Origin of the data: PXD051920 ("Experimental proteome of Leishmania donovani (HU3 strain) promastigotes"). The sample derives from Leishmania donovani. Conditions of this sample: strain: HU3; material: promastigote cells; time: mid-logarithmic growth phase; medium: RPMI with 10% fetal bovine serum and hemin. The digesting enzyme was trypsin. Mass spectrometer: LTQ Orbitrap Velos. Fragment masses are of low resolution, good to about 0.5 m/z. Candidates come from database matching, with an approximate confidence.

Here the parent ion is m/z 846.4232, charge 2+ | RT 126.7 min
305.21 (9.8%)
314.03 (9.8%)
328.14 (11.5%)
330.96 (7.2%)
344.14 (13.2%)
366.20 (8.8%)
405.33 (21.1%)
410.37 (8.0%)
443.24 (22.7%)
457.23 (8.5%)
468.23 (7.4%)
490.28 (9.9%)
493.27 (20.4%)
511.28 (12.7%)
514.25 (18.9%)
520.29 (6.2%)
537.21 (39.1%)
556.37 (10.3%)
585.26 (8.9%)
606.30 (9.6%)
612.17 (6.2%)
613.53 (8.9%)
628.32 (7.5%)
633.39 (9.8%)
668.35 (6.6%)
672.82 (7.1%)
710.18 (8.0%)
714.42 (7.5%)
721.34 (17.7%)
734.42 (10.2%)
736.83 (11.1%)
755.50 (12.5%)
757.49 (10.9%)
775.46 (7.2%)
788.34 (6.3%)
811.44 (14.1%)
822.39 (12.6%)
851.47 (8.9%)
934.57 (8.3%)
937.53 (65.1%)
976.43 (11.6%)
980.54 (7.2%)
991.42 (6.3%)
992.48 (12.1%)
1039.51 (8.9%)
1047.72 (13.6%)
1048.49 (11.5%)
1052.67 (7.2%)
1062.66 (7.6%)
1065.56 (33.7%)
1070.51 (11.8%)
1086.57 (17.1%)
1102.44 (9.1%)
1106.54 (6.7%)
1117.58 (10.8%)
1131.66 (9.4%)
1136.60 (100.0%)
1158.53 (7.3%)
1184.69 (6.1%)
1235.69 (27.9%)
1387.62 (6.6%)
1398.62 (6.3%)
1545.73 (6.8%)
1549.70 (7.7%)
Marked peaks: [(305.21, "y3"), (344.14, "b3"), (457.23, "b4"), (493.27, "y5"), (556.37, "b5"), (606.30, "y6"), (721.34, "y7"), (755.50, "b7"), (937.53, "y9"), (1065.56, "y10"), (1086.57, "b10"), (1136.60, "y11"), (1235.69, "y12"), (1387.62, "b13"), (1545.73, "b15")]
ID: IDDLVAQSEDLGMASK
Chance of being right: 0.90
Mass error: +13.9 ppm; Explained intensity: 42%; Cleavages seen: 10 of 15; Measured neutral mass: 1690.832 Da; Residues the ladder does not order: I1-D3, S8-E9, G12-M13, A14-S15